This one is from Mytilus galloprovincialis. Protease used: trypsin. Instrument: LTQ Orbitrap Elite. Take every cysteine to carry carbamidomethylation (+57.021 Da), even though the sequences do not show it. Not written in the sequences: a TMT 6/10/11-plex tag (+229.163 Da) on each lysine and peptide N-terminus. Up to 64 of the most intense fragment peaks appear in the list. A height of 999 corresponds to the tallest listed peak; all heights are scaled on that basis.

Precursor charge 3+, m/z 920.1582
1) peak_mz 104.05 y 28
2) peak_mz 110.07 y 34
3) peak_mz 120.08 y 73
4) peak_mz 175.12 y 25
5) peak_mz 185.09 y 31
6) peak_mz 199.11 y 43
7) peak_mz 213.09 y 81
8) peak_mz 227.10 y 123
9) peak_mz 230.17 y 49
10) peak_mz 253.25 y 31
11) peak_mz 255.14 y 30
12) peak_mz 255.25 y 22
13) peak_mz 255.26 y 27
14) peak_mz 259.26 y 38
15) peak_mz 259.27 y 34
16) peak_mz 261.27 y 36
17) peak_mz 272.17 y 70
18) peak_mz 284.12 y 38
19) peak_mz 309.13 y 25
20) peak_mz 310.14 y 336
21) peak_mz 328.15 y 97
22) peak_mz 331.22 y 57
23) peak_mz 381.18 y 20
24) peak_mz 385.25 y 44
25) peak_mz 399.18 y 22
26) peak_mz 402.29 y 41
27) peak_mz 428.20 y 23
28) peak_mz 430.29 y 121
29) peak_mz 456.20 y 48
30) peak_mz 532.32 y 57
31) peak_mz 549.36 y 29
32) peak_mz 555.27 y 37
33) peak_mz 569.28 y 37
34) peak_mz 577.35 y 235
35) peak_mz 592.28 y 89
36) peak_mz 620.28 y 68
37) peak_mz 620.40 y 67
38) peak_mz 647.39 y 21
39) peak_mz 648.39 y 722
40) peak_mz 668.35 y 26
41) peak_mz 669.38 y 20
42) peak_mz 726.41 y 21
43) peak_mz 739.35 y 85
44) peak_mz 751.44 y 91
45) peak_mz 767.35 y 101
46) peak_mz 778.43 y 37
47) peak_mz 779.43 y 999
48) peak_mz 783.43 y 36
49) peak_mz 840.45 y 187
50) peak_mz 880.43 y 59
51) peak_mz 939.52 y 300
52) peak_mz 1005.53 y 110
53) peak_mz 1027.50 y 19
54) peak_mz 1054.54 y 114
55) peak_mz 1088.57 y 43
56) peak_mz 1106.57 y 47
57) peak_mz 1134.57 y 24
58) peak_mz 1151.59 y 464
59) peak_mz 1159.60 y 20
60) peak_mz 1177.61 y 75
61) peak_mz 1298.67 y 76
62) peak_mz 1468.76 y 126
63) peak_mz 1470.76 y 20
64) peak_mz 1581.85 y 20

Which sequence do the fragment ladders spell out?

The precursor has m/z 920.1582 and charge 3+, which gives a neutral mass of 2757.453 Da.

y series (read from the C-terminus; start 19.018, water plus a proton):
y1 175.12: +156.10 = R
y2 272.17: +97.05 = P
y3 385.25: +113.08 = L/I
y4 532.32: +147.07 = F
y5 669.38: +137.06 = H
y6 726.41: +57.03 = G
y7 783.43: +57.02 = G
y8 840.45: +57.02 = G
y9 939.52: +99.07 = V
y10 1054.54: +115.02 = D
y11 1151.59: +97.05 = P
y12 1298.67: +147.08 = F
y14 1468.76: +170.09 = a gap, perhaps A + V, or G + L/I
y15 1581.85: +113.09 = L/I
Interval from the last y ion to the full peptide (MH+): 1176.61 = a gap of unknown composition

Beginning at a proton (1.007), read the b ions from the N-terminus:
b1 331.22: +330.21 = T with the terminal +229.16
b2 430.29: +99.07 = V
b3 577.35: +147.06 = F
b4 648.39: +71.04 = A
b5 779.43: +131.04 = M
b7 1005.53: +226.10 = a gap, perhaps E + P
b8 1106.57: +101.04 = T
b9 1177.61: +71.04 = A

That gives TVFAM[gap 226.10]TAL[gap 170.09]FPDVGGGHFLPR; these steps do not settle the rest. Any L could be I.

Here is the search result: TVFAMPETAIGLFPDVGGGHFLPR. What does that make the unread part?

226.10: PE, 226.095 by calculation
170.09: GL, 170.106 by calculation
The peptide's calculated mass is 2757.452 Da.

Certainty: 99%
Peak annotations:
  104.05 imm M
  110.07 imm H
  120.08 imm F
  175.12 y1
  185.09 internal PD-CO
  199.11 internal PE-CO
  213.09 internal PD
  227.10 internal PE
  230.17 intact tag
  255.14 y2-NH3
  272.17 y2
  309.13 internal GGGH
  310.14 internal PET-H2O
  328.15 internal PET
  331.22 b1
  385.25 y3
  399.18 internal PETA
  402.29 a2
  430.29 b2
  532.32 y4
  549.36 a3
  577.35 b3
  620.40 a4
  648.39 b4
  669.38 y5
  726.41 y6
  751.44 a5
  779.43 b5
  783.43 y7
  840.45 y8
  939.52 y9
  1005.53 b7
  1054.54 y10
  1088.57 b8-H2O
  1106.57 b8
  1134.57 y11-NH3
  1151.59 y11
  1159.60 b9-H2O
  1177.61 b9
  1298.67 y12
  1468.76 y14
  1581.85 y15